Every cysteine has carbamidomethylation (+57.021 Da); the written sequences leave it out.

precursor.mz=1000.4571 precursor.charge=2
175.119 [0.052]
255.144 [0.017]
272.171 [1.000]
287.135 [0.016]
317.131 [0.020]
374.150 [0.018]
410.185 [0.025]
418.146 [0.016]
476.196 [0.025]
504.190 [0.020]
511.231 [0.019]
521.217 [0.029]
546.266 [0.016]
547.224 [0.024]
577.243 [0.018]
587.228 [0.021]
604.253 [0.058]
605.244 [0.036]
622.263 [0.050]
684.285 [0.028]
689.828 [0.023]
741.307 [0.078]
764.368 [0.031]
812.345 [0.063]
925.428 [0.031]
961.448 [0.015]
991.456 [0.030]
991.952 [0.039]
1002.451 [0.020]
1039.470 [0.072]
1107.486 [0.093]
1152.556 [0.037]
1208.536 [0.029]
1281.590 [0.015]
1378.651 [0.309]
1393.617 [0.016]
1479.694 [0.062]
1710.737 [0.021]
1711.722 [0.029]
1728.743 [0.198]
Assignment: FGMGQTPEINLAGHCDPR (99%)
PTMs: only the fixed ones
Precursor mass error: -2.2 ppm
Intensity explained: 87%
Bond coverage: 12 of 17
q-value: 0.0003
Order not shown by the fragments: F1-Q5, C15-D16
Marked peaks: 175.119 -> y1; 255.144 -> y2-NH3; 272.171 -> y2; 287.135 -> int(GQT); 374.150 -> int(GMGQ); 504.190 -> b5-NH3; 511.231 -> y9-H2O++; 521.217 -> b5; 547.224 -> y4; 604.253 -> b6-H2O; 622.263 -> b6; 684.285 -> y5; 689.828 -> y12++; 741.307 -> y6; 812.345 -> y7; 925.428 -> y8; 961.448 -> b9; 991.456 -> parent-H2O++; 991.952 -> parent-NH3++; 1039.470 -> y9; 1152.556 -> y10; 1281.590 -> y11; 1378.651 -> y12; 1479.694 -> y13; 1710.737 -> b16-H2O; 1711.722 -> b16-NH3; 1728.743 -> b16

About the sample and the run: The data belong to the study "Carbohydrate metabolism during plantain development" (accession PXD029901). The sample analysed here came from Musa AAB Group. Recorded for this sample: material: fruit pulp; extract: phenol extraction, ammonium acetate precipitation, tryptic digest. The peptides result from digestion with trypsin. MS used: Q Exactive.